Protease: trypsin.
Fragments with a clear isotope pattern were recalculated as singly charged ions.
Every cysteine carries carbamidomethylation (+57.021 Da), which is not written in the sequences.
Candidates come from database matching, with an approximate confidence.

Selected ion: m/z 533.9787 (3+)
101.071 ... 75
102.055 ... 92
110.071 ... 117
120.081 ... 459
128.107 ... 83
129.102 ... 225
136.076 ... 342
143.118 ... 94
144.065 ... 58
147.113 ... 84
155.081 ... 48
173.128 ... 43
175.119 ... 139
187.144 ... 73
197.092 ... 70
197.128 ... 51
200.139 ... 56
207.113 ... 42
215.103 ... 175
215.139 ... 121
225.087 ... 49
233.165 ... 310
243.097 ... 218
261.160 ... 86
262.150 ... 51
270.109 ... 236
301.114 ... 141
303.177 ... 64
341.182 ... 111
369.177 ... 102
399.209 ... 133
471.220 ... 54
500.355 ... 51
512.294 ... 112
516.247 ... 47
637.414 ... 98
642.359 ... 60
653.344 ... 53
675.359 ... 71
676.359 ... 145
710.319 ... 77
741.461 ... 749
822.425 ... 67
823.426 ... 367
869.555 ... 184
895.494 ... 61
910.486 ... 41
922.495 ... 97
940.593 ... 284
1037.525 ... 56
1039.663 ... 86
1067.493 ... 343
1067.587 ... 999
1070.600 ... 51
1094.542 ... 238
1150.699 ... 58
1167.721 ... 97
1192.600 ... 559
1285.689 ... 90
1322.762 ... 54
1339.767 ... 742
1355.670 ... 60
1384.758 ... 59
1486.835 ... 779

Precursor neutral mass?
1598.914 Da, obtained as 3 × (m/z − 1.00728).

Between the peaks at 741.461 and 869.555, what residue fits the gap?
Subtraction gives 128.094, which matches the residue mass of lysine (K) (128.095).

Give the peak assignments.
175.12 y1, 500.36 y4, 741.46 y7, 869.56 y8, 940.59 y9, 1039.66 y10, 1167.72 y11, 1339.77 y13, 1486.84 y14, 261.16 b2, 1150.70 y11-17, 233.17 a2, 301.11 internal GDQ, 101.07 Imm-Q, 120.08 Imm-F

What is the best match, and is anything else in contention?
IFGDQVAKPGSIIVR
How sure: 99%
Also possible: none close

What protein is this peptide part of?
Large ribosomal subunit protein bL27c (RPL27, P30155, Nicotiana tabacum), residues 75 to 89; number of other genes with the same peptide: 2.

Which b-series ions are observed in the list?
b2.